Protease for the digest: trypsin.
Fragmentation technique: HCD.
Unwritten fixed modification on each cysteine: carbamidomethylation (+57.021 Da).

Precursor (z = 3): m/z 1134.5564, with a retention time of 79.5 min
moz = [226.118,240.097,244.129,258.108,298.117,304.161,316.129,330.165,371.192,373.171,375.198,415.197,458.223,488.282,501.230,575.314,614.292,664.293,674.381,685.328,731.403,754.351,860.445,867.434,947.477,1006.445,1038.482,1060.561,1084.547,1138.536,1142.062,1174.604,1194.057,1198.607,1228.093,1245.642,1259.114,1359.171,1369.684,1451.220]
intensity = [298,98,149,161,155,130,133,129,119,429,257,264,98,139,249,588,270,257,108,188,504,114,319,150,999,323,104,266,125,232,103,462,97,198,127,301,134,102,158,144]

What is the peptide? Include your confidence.
(carb)-SLEQYDQVLDGAHGASLTDLANLSEGVSLAER
Reliability: 99%

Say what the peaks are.
b2-H2O at 226.118; internal EQ-H2O at 240.097; b2 at 244.129; internal EQ at 258.108; y2 at 304.161; internal LTD at 330.165; internal LEQ at 371.192; b3 at 373.171; y3 at 375.198; y4 at 488.282; b4 at 501.230; y5 at 575.314; b5 at 664.293; y6 at 674.381; y7 at 731.403; y8 at 860.445; y9 at 947.477; b8 at 1006.445; y10 at 1060.561; y22²⁺ at 1084.547; y23²⁺ at 1142.062; y11 at 1174.604; y24²⁺ at 1198.607; b23²⁺ at 1228.093; y12 at 1245.642; y27²⁺ at 1369.684; y28²⁺ at 1451.220

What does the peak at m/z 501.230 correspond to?
The peak at m/z 501.230 belongs to b4, i.e. the first 4 residues (SLEQ), charge 1+.

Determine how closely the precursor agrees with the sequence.
Referenced to the computed m/z of 1134.5534, the error is +2.7 ppm.

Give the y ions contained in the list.
y2, y3, y4, y5, y6, y7, y8, y9, y10, y11, y12, y22, y23, y24, y27 and y28.

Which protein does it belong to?
Epidermal growth factor receptor substrate 15-like 1 (EPS15L1, Q9UBC2), residues 560 to 591.